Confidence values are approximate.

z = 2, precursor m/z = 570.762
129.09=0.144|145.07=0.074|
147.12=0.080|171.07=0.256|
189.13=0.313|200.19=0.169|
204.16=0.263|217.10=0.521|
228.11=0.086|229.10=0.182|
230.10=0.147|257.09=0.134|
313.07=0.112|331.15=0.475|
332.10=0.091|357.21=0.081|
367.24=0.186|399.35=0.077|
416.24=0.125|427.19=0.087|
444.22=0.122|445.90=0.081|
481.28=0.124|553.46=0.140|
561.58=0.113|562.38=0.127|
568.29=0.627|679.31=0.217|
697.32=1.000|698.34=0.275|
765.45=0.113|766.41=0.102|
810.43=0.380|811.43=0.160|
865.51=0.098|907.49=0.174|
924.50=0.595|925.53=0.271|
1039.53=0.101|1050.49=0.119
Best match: TDNLESNYGK
Reliability: 0.99
Mods: none; Molecular formula: C47H73N13O20; Theoretical neutral mass: 1139.5095 Da; Share of listed intensity explained: 76%; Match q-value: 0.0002; Organism: Ruminiclostridium cellulolyticum; Neutral mass: 1139.509 Da
Fragment ions: 129.09 (y1-H2O), 147.12 (y1), 189.13 (a2), 204.16 (y2), 217.10 (b2), 313.07 (b3-H2O), 331.15 (b3), 367.24 (y3), 416.24 (a4), 427.19 (b4-NH3), 444.22 (b4), 481.28 (y4), 561.58 (parent-H2O²⁺), 568.29 (y5), 679.31 (y6-H2O), 697.32 (y6), 698.34 (y6+i), 810.43 (y7), 811.43 (y7+i), 907.49 (y8-NH3), 924.50 (y8), 925.53 (y8+i), 1039.53 (y9)

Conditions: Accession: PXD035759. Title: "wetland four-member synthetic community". Recorded for this sample: organism: Ruminiclostridium cellulolyticum + Desulfovibrio vulgaris + Methanospirillum hungatei + Methanosaeta concilii; strain: H10 + Hildenborough + JF-1 + GP6; material: cells (quad-culture cell pellet); medium: modified VM medium with 10 g/L cellulose. Digestion enzyme: trypsin. Setup: LTQ Orbitrap Elite, HCD. Fragment masses are of low resolution, good to about 0.5 m/z.